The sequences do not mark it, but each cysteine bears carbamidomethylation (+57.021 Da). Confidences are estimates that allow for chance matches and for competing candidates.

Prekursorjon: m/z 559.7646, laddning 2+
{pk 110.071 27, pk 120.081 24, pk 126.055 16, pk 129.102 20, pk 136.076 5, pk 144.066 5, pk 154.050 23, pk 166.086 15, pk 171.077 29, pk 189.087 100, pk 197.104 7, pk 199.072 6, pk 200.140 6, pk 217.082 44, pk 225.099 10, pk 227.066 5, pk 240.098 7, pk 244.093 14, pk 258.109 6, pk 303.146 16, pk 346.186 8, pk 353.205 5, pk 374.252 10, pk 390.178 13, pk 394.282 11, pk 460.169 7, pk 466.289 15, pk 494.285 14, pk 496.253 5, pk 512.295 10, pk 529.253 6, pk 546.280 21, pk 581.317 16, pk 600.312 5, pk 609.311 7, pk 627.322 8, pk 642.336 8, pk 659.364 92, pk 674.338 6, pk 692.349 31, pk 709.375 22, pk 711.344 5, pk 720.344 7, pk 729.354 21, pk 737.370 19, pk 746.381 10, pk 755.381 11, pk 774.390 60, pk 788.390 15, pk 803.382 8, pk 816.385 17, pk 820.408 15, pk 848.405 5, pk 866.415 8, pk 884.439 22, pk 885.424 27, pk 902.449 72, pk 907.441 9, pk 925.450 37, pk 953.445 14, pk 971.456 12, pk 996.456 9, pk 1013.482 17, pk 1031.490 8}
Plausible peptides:
#1 SEQDLRSHF (confidence 0.99)
Calculated monoisotopic mass: 1117.5152 Da | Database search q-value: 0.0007 | Source protein: RRM domain-containing protein (sqd-1, Q4W5P0) | Stretches of unproven order: none
Annotated peaks: 166.086 is y1 | 303.146 is y2 | 390.178 is y3 | 546.280 is y4 | 659.364 is y5 | 774.390 is y6 | 902.449 is y7 | 1031.490 is y8 | 217.082 is b2 | 460.169 is b4 | 729.354 is b6 | 816.385 is b7 | 953.445 is b8 | 529.253 is y4-NH3 | 642.336 is y5-NH3 | 884.439 is y7-H2O | 885.424 is y7-NH3 | 1013.482 is y8-H2O | 199.072 is b2-H2O | 711.344 is b6-H2O | 189.087 is a2 | 788.390 is a7 | 925.450 is a8 | 197.104 is internal SH-CO | 225.099 is internal SH | 240.098 is internal EQ-H2O | 244.093 is internal QD | 258.109 is internal EQ | 494.285 is internal LRSH | 110.071 is imm(H) | 120.081 is imm(F)

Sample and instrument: The sample was prepared from Caenorhabditis elegans. Sample details: strain: syp-4::ha(ie29); gfp::cosa-1(meIs8); genotype: HA-tagged SYP-4, GFP-tagged COSA-1; material: meiotic nuclei from germline; time: young adult (48 hours after L1); medium: peptone-enriched nematode growth medium with E. coli OP50; treatment: bait: anti-HA antibody (SYP-4::HA); extract: anti-HA immunoprecipitation, in-gel digestion. Enzymatic digestion was performed using chymotrypsin.